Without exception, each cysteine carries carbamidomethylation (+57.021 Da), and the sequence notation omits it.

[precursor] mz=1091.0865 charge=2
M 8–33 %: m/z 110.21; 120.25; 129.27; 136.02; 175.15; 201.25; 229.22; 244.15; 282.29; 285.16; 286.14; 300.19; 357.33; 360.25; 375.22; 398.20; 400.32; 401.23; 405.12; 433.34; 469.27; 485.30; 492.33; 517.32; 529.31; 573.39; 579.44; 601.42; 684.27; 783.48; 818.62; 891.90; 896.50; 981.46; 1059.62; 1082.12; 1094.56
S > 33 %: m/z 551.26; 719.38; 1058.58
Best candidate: (+26)-NSGLASQVINIPPFQVDLSR
How sure: 40%
Other candidates: none of these [60%]
Observed mass: 2180.158 Da
Peak assignments: 175.15: y1, 244.15: y2-H2O, 285.16: b3, 357.33: y3-H2O, 375.22: y3, 398.20: b4, 469.27: b5, 684.27: b7, 783.48: b8, 896.50: b9, 1058.58: y9, 1059.62: y9 isotope, 1082.12: p-H2O++

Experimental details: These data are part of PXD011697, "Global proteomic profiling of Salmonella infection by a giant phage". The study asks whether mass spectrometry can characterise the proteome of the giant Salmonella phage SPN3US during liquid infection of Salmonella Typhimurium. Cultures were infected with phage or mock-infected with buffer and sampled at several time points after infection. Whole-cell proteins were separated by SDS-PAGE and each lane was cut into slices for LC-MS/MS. Conditions of this sample: organism: Salmonella enterica serovar Typhimurium; material: cells; medium: M9CA medium with glucose. Protein digestion was performed with trypsin. Measurements were performed with Orbitrap Fusion Lumos as the instrument. Expect fragment mass errors of up to 0.5 m/z.